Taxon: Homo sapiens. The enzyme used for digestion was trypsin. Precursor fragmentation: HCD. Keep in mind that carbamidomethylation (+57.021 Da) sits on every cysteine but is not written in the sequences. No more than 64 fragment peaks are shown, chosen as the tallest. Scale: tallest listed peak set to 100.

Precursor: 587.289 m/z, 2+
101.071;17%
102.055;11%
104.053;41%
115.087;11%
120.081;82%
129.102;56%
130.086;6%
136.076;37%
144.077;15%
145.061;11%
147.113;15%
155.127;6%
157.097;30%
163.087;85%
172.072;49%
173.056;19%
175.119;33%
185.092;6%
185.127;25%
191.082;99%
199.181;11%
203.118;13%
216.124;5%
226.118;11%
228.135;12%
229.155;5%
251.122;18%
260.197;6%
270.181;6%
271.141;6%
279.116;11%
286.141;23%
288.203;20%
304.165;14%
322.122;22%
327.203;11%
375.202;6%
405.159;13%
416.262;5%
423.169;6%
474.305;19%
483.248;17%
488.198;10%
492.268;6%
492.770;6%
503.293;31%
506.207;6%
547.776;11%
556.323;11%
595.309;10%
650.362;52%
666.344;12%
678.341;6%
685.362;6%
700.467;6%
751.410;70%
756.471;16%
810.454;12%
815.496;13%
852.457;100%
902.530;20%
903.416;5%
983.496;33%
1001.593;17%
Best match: [Carbamyl]-FMTTFSQLR (high)
PTMs: carbamylation on the N-terminus
Calculated mass: 1172.5648 Da
Bonds covered: 8 of 8
From protein: Leucine-rich repeat-containing protein 20 (LRRC20, Q8TCA0)
Residues: 69-77
Neutral mass: 1172.563 Da
Residues the ladder does not order: none
Ions assigned:
852.457 → y7
191.082 → b1
163.087 → a1
120.081 → imm. F
751.410 → y6
650.362 → y5
104.053 → imm. M
983.496 → y8
175.119 → y1
503.293 → y4
322.122 → b2
288.203 → y2
483.248 → y8-H2O^2
101.071 → imm. Q
405.159 → b3-H2O
423.169 → b3
506.207 → b4-H2O
416.262 → y3